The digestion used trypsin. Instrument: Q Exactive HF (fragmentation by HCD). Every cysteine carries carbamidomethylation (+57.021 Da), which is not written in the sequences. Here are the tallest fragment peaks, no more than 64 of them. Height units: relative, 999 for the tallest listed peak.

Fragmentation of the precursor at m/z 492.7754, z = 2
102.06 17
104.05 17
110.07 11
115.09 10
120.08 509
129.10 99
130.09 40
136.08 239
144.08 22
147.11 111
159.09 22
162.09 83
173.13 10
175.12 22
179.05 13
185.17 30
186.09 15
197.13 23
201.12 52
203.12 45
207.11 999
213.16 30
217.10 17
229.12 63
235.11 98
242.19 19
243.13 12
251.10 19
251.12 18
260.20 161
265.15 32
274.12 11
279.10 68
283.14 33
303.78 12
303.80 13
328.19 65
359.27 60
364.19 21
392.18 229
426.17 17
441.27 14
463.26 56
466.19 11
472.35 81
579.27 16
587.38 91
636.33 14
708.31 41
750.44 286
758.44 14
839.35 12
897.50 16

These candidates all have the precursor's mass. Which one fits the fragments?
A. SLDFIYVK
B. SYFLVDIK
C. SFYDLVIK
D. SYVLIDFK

Choice C (SFYDLVIK). Series b and y, matched ions: 3 for A, 5 for B, 8 for C and 4 for D.

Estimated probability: 0.99
Peak assignments:
mz,ion
207.11,a2
120.08,Imm-F
750.44,y6
136.08,Imm-Y
392.18,internal-YDL
260.20,y2
147.11,y1
129.10,y1-H2O
235.11,b2
587.38,y5
472.35,y4
279.10,internal-YD
328.19,internal-DLV
229.12,internal-DL
359.27,y3
201.12,internal-DL-CO
130.09,y1-NH3
185.17,internal-LV-CO
213.16,internal-LV
242.19,y2-H2O
251.10,internal-YD-CO
217.10,b2-H2O
426.17,internal-FYD
897.50,y7
441.27,internal-DLVI